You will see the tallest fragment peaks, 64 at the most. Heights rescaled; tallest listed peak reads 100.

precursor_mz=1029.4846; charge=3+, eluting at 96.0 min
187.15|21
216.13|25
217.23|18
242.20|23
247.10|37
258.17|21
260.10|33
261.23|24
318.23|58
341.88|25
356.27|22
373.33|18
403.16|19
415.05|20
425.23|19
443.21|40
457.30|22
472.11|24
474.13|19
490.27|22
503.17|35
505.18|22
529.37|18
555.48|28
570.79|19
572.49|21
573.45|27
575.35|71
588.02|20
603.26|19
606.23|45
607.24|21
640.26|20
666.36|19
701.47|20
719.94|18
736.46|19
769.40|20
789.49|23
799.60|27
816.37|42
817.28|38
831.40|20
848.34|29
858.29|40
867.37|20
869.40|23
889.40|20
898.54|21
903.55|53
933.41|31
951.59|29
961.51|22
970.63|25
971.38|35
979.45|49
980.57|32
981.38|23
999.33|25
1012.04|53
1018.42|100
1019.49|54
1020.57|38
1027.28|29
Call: YPDETPLYEIFSQENLEDNDVSDILK
Chance of being right: 90%
Modified residues: none
Molecular formula: C137H204N30O51
Explained intensity: 38%
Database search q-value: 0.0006
Protein match: RWD domain-containing protein 1 (Rwdd1, Q9CQK7)
Position in protein: 60-85
Species: Mus musculus
Order not fixed by the main ion series: Y1-E4, P6-Y8, E9-I10, F11-L16, D20-V21, S22-D23, L25-K26
Assignments:
260.10 y2
373.33 y3
187.15 y3^2
575.35 y5
789.49 y7
903.55 y8
1018.42 y9
933.41 y16^2
505.18 b4
606.23 b5
979.45 b8
970.63 b16^2
242.20 y2-H2O
356.27 y3-NH3
816.37 b7 or y14^2
961.51 b16-H2O^2 or b8-H2O
607.24 b5 13C
980.57 b8 13C
1019.49 y9 13C

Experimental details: Source species: Mus musculus. The protein sample was treated with trypsin for digestion. Mass spectrometer: Orbitrap Eclipse. Fragmentation method: HCD. Expect fragment mass errors of up to 0.5 m/z.